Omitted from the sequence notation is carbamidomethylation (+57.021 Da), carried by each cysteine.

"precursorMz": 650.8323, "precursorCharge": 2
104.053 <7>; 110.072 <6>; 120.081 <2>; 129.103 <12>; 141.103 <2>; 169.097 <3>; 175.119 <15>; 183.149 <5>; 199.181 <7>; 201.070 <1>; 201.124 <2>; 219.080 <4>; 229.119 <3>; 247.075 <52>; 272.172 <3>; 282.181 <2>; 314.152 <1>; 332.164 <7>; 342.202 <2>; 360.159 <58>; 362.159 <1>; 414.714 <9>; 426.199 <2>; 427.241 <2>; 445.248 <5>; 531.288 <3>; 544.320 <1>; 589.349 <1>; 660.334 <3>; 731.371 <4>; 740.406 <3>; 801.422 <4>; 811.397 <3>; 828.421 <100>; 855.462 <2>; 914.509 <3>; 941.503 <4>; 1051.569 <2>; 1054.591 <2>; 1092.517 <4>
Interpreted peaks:
175.119,y1 +R
531.288,y4 +QLD
660.334,y5 +E
731.371,y6 +A
828.421,y7 +P
414.714,y7++
941.503,y8 +I
1054.591,y9 +L
247.075,b2 +MD
360.159,b3 +L
811.397,y7-NH3
219.080,a2
332.164,a3
141.103,int(PA-CO)
169.097,int(PA)
201.124,int(DL-CO)
229.119,int(DL)
282.181,int(IPA)
342.202,int(DLI)
426.199,int(PAEQ)
104.053,immonium M
Possible sequences:
1. MDLIPAEQLDR | 99%
PTMs: none; Molecular formula: C55H93N15O19S; Explained intensity: 81%; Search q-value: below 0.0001; Protein match: L-ornithine N(alpha)-acyltransferase (Pden_4506, A1BAM6); Species: Paracoccus denitrificans; Observed mass: 1299.650 Da

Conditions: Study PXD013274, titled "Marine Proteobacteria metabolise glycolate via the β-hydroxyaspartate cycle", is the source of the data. The specimen is from Paracoccus denitrificans PD1222. The proteins had been digested by trypsin. The peptides were measured on Q Exactive.